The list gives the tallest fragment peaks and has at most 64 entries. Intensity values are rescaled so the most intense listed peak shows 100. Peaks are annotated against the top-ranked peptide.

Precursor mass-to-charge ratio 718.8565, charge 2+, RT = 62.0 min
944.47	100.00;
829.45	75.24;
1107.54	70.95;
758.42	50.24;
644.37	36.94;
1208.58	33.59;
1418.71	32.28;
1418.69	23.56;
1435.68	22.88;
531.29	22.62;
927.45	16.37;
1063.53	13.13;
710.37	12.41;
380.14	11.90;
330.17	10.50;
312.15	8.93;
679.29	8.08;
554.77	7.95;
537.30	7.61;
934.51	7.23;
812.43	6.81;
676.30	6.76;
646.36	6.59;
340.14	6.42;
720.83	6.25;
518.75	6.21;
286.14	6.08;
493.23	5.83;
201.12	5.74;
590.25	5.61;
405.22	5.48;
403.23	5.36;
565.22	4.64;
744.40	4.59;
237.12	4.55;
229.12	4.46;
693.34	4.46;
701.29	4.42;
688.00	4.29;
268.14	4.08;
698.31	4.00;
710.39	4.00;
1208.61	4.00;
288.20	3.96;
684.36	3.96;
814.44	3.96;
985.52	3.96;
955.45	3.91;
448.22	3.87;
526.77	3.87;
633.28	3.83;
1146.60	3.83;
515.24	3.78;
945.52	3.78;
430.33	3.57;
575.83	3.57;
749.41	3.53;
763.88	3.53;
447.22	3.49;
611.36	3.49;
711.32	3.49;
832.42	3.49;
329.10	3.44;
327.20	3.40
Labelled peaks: 288.20 y2 +LR | 403.23 y3 +D | 531.29 y4 +Q | 644.37 y5 +L | 758.42 y6 +N | 829.45 y7 +A | 944.47 y8 +D | 1107.54 y9 +Y | 1208.58 y10 +T | 229.12 b2 +DL | 330.17 b3 +T | 493.23 b4 +Y | 679.29 b6 +DA | 812.43 y7-NH3 | 927.45 y8-NH3 | 312.15 b3-H2O | 590.25 b5-H2O | 201.12 a2 | 380.14 int TYD
Best match: DLTYDANLQDLR 99%
PTMs: none
Chemical formula: C61H97N17O23
Monoisotopic mass: 1435.6943 Da
Matched intensity: 63%

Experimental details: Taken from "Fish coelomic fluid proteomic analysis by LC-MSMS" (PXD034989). The proteins were cleaved with trypsin. Data acquired on timsTOF Pro.